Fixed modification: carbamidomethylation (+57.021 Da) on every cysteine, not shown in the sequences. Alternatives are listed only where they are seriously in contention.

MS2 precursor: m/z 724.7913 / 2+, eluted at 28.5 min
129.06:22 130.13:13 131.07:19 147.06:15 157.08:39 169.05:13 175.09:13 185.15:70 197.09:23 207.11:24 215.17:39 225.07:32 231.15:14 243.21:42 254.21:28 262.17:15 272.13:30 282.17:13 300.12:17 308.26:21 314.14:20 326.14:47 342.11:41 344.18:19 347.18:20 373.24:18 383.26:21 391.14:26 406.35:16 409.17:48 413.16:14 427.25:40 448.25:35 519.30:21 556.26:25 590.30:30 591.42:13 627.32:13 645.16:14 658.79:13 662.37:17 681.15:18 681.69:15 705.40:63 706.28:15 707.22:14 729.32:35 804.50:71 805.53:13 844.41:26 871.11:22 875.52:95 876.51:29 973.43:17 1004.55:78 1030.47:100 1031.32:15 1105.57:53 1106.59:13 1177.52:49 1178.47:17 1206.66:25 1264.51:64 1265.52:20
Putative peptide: SPSFGEDCYGSSR
Probability: 99%
PTMs: only the fixed ones
Molecular formula: C59H85N17O24S
Precursor mass error: +0.4 ppm
Protein: Dual specificity protein kinase CLK3 (Clk3, O35492)
Position in protein: 76-88
Taxon: Mus musculus
Order not shown by the fragments: S1-P2, C8-Y9, G10-S11
Marked peaks:
129.06 22 unassigned
130.13 13 unassigned
131.07 19 unassigned
147.06 15 unassigned
157.08 39 a2+ or y1-H2O+
169.05 13 unassigned
175.09 13 y1+
185.15 70 b2+
197.09 23 unassigned
207.11 24 unassigned
215.17 39 unassigned
225.07 32 unassigned
231.15 14 unassigned
243.21 42 unassigned
254.21 28 b3-H2O+
262.17 15 y2+
272.13 30 b3+
282.17 13 unassigned
300.12 17 unassigned
308.26 21 unassigned
314.14 20 unassigned
326.14 47 unassigned
342.11 41 unassigned
344.18 19 unassigned
347.18 20 unassigned
373.24 18 unassigned
383.26 21 unassigned
391.14 26 unassigned
406.35 16 y4+
409.17 48 unassigned
413.16 14 unassigned
427.25 40 unassigned
448.25 35 a5+
519.30 21 unassigned
556.26 25 unassigned
590.30 30 unassigned
591.42 13 unassigned
627.32 13 unassigned
645.16 14 unassigned
658.79 13 unassigned
662.37 17 unassigned
681.15 18 unassigned
681.69 15 unassigned
705.40 63 unassigned
706.28 15 unassigned
707.22 14 unassigned
729.32 35 y6+
804.50 71 unassigned
805.53 13 unassigned
844.41 26 y7+
871.11 22 unassigned
875.52 95 unassigned
876.51 29 unassigned
973.43 17 y8+
1004.55 78 unassigned
1030.47 100 y9+
1031.32 15 y9+ iso1
1105.57 53 unassigned
1106.59 13 unassigned
1177.52 49 y10+
1178.47 17 y10+ iso1
1206.66 25 unassigned
1264.51 64 y11+
1265.52 20 y11+ iso1

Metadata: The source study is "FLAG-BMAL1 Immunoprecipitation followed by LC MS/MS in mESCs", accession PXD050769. The material is from Mus musculus. Recorded for this sample: strain: embryonic stem cells; material: nuclear extract; genotype: FLAG-BMAL1 expressing; treatment: anti-FLAG immunoprecipitation; extract: anti-FLAG pull-down, on-bead tryptic digest. The peptides come from proteins digested with trypsin. Note that the data were acquired on LTQ Orbitrap with HCD fragmentation. Fragment tolerance: 0.5 m/z.